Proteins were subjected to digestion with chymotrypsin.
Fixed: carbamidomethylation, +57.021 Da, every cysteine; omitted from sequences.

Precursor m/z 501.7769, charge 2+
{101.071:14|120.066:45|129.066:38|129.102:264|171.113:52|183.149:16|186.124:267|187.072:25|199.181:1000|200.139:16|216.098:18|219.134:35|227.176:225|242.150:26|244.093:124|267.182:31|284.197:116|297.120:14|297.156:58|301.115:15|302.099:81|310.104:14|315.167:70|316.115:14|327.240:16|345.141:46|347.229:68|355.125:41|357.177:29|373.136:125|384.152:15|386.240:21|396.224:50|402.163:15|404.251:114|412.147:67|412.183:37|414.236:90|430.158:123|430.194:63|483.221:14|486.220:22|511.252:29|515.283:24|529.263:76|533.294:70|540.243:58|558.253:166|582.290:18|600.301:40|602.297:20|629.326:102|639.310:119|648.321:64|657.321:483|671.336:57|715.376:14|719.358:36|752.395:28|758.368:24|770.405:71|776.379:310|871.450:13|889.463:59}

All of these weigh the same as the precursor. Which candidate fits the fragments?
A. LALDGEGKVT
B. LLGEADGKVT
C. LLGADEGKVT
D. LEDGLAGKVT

The peptide is LLGADEGKVT (C). The matched b and y ions number 6 for A, 9 for B, 11 for C and 5 for D.

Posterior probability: 99%
Ions assigned:
y1 +T	120.066
y2 +V	219.134
y3 +K	347.229
y4 +G	404.251
y5 +E	533.294
y6 +D	648.321
y7 +A	719.358
y8 +G	776.379
y9 +L	889.463
b2 +LL	227.176
b3 +G	284.197
y4-H2O	386.240
y5-H2O	515.283
y8-H2O	758.368
y9-H2O	871.450
a2	199.181
GA-CO internal	101.071
GA internal	129.066
LG internal	171.113
GK internal	186.124
AD internal	187.072
LGA internal	242.150
GAD internal	244.093
EGK-H2O internal	297.156
DEG internal	302.099
EGK internal	315.167
ADE internal	316.115
LGAD internal	357.177
GADE internal	373.136
EGKV internal	414.236
DEGK internal	430.194